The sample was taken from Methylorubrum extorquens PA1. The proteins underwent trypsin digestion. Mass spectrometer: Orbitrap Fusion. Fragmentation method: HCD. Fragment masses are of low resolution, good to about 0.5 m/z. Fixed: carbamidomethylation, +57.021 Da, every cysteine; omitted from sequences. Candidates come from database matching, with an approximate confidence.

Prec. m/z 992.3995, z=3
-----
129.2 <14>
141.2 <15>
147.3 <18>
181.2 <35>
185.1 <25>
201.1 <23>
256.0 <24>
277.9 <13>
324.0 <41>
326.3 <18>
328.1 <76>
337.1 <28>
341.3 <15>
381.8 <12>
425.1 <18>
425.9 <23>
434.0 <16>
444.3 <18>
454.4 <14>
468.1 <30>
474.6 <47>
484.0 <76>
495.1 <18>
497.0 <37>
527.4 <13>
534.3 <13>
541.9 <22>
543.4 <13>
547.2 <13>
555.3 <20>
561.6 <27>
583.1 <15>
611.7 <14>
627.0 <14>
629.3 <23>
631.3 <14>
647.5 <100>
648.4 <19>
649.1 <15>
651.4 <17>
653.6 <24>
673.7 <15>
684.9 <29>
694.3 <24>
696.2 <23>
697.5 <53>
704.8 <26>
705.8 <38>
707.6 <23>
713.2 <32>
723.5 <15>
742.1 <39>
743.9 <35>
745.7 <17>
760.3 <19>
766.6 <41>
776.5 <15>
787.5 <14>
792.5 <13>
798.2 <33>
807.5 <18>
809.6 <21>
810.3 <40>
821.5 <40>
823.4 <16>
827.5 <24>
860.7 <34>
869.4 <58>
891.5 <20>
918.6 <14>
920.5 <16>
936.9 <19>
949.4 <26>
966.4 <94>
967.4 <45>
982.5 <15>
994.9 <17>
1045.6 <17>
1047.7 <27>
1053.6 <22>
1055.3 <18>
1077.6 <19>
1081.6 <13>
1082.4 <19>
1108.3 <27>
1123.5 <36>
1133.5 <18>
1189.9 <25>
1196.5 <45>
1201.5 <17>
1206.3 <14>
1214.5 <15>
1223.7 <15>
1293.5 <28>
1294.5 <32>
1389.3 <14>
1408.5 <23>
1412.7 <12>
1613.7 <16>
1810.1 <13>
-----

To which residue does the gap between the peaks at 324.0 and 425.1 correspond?
The observed gap, 101.1, agrees with the residue mass of threonine (T), 101.0.

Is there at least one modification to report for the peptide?
No, none.

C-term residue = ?
Lysine (K)

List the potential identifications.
{"YCTGDYLSYCGNLDPDDPATDQCFK": "99%"}

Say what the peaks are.
  324.0 b2
  425.1 b3
  454.4 y3
  484.0 y8^2
  647.5 y11^2
  697.5 y5
  704.8 y12^2
  760.3 b6
  798.2 y6
  869.4 y7
  949.4 y8-NH3
  966.4 y8
  967.4 y8 13C
  1081.6 y9
  1123.5 b9
  1189.9 y20^2
  1196.5 y10
  1293.5 y11
  1408.5 y12

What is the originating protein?
3',5'-cyclic-nucleotide phosphodiesterase (KEC54_10155, A0A1P8QVM0), residues 38 to 62 (not unique: other genes encoding it, 1).

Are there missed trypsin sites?
None.

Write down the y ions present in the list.
y3, y5, y6, y7, y8, y9, y10, y11, y12 and y20.

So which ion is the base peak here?
The peak at m/z 647.5 belongs to y11^2, i.e. the last 11 residues (PDDPATDQCFK), charge 2+.